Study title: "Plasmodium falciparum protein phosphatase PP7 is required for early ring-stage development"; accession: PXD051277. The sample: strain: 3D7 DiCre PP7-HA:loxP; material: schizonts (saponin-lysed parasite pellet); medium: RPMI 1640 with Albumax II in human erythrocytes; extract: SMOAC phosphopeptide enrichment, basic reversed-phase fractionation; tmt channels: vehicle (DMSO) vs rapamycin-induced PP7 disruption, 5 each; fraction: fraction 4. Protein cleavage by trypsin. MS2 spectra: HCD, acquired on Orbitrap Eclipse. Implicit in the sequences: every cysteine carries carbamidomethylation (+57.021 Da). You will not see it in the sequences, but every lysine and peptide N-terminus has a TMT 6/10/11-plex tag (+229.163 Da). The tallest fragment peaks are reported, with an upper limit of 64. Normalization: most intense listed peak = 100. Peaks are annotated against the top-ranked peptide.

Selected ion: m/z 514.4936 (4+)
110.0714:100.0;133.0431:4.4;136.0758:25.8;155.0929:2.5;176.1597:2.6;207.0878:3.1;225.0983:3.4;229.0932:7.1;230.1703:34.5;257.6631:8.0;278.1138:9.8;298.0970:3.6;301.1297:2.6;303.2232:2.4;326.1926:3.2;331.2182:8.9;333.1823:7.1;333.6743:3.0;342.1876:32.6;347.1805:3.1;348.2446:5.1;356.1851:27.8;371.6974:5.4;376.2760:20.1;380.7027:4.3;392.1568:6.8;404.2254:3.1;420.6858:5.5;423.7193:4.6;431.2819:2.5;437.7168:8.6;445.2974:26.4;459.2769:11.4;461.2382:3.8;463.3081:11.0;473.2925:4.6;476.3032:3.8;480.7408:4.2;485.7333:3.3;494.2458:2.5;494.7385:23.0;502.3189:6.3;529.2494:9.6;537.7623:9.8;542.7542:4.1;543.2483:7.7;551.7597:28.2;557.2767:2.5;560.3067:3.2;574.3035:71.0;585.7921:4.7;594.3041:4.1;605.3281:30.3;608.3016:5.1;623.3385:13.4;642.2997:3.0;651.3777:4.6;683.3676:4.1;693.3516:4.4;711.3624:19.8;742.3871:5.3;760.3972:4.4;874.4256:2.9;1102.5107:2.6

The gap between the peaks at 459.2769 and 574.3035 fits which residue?
The two peaks differ by 115.0266; this matches aspartate (D), residue mass 115.0269.

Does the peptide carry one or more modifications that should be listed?
Yes. What should be reported: phosphorylation on S11.

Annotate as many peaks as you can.
376.28 = y1, 420.69 = y4++, 331.22 = b1, 459.28 = b2, 574.30 = b3, 711.36 = b4, 356.19 = b4++, 874.43 = b5, 437.72 = b5++, 494.74 = b6++, 1102.51 = b7, 551.76 = b7++, 608.30 = b8++, 445.30 = y2-H3PO4, 605.33 = y3-H3PO4, 742.39 = y4-H3PO4, 371.70 = y4-H3PO4++, 557.28 = b3-NH3, 693.35 = b4-H2O, 347.18 = b4-H2O++, 485.73 = b6-H2O++, 542.75 = b7-H2O++, 543.25 = b7-NH3++, 303.22 = a1, 431.28 = a2, 683.37 = a4, 229.09 = internal-NN, 278.11 = internal-YN, 298.10 = internal-HC, 301.13 = internal-HY, 392.16 = internal-YNN, 110.07 = imm H, 133.04 = imm C(cam), 136.08 = imm Y, 230.17 = whole tag

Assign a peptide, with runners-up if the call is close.
TQDHYNNIHCS(+79.97)K [0.99]

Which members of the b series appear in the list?
b1, b2, b3, b4, b5, b6, b7 and b8.

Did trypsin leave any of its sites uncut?
The peptide contains none.

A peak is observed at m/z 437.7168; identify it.
m/z 437.7168 corresponds to b5++, i.e. the first 5 residues (TQDHY), charge 2+.

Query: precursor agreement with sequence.
The theoretical m/z is 514.4934, which gives an error of +0.3 ppm.